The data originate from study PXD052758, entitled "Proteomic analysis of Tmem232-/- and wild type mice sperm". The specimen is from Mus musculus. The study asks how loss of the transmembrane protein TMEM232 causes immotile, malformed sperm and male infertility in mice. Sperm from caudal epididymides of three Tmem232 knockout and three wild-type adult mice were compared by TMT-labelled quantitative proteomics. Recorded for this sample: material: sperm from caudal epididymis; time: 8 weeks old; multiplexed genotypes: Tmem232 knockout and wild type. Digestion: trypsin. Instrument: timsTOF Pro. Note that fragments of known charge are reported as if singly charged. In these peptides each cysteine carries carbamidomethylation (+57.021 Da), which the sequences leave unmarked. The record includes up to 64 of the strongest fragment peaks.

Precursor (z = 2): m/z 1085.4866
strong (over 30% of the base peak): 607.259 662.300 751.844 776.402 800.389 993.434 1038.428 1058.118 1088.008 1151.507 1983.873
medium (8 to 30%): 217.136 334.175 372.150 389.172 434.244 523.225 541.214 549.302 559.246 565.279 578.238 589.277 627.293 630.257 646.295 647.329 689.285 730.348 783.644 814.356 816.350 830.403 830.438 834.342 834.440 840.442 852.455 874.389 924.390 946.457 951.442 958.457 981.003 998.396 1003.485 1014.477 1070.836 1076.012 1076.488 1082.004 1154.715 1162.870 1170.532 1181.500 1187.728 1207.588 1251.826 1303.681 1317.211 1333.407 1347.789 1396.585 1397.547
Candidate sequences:
1. SVFVDNLDELNWMDEESK (probable, 90%)
Precursor error: +0.7 ppm
Explained intensity: 18%
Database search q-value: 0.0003
Taxon: Mus musculus
Observed mass: 2168.959 Da
Peak annotations: 334.175 is b3; 607.259 is y5; 689.285 is y11-H2O^2+; 924.390 is y7; 1038.428 is y8; 1076.488 is p-H2O^2+; 1151.507 is y9; 1983.873 is y16